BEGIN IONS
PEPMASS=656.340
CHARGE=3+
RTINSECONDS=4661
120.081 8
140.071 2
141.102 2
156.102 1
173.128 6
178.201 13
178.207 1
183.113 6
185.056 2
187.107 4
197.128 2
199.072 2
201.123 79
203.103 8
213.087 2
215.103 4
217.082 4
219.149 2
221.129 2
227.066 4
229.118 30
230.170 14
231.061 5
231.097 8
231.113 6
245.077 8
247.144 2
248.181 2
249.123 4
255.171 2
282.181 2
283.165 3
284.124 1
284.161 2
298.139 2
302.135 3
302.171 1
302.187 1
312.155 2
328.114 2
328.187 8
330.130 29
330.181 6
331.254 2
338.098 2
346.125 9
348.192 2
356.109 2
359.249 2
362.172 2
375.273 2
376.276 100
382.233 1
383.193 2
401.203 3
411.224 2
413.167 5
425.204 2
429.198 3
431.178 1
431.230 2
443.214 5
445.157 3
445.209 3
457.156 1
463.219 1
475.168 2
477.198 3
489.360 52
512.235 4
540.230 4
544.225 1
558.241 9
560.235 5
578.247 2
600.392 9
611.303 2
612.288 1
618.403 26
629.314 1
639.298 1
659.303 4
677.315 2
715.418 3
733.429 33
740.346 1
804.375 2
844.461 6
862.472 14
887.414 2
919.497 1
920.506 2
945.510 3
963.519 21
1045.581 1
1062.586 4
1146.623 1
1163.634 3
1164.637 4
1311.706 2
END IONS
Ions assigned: 376.276 (y1 +K(tmt)), 489.360 (y2 +I), 618.403 (y3 +E), 733.429 (y4 +D), 862.472 (y5 +E), 963.519 (y6 +T), 1062.586 (y7 +V), 1163.634 (y8 +T), 229.118 (b2 +DL), 328.187 (b3 +V), 443.214 (b4 +D), 558.241 (b5 +D), 804.375 (b7 +VF), 359.249 (y1-17), 600.392 (y3-18), 715.418 (y4-18), 844.461 (y5-18), 945.510 (y6-18), 425.204 (b4-18), 540.230 (b5-18), 639.298 (b6-18), 887.414 (b8-18), 201.123 (a2), 187.107 (VD-28 internal), 203.103 (TE-28 internal), 213.087 (TE-18 internal), 215.103 (VD internal), 217.082 (ED-28 internal), 219.149 (VF-28 internal), 221.129 (FT-28 internal), 227.066 (ED-18 internal), 231.061 (DD internal), 231.097 (TE internal), 231.113 (FT-18 internal), 245.077 (ED internal), 247.144 (VF internal), 249.123 (FT internal), 284.161 (TVT-18 internal), 302.171 (TVT internal), 328.114 (TED-18 internal), 330.130 (VDD internal), 330.181 (VFT-18 internal), 346.125 (TED internal), 348.192 (VFT internal), 362.172 (DVF internal), 429.198 (VDDV internal), 463.219 (DVFT internal), 475.168 (TEDE internal), 477.198 (DDVF internal), 120.081 (Imm-F), 230.170 (whole tag), 1164.637 (y8 13C)
Shortlist:
1) DLVDDVFTVTEDEIK(tmt): confident, 99%
Theoretical neutral mass: 1965.9986 Da | Matched intensity: 83% | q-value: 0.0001 | Taxon: Mus musculus | Neutral mass: 1965.998 Da

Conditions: The sample material stems from Mus musculus. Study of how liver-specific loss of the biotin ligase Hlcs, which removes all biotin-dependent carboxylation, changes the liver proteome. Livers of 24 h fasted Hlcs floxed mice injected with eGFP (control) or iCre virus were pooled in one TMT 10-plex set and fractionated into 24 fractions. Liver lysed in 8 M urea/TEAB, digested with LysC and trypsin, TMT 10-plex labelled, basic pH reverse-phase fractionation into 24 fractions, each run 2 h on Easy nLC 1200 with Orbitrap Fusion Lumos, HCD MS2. Sample details: run type: fraction series; material: liver; genotype: Hlcs floxed; time: 24 h fasted; tmt mix: eGFP-injected control and iCre-injected Hlcs liver knockout; fraction: 9. Digestion: trypsin. Spectra were acquired by HCD fragmentation; the instrument was Orbitrap Fusion Lumos.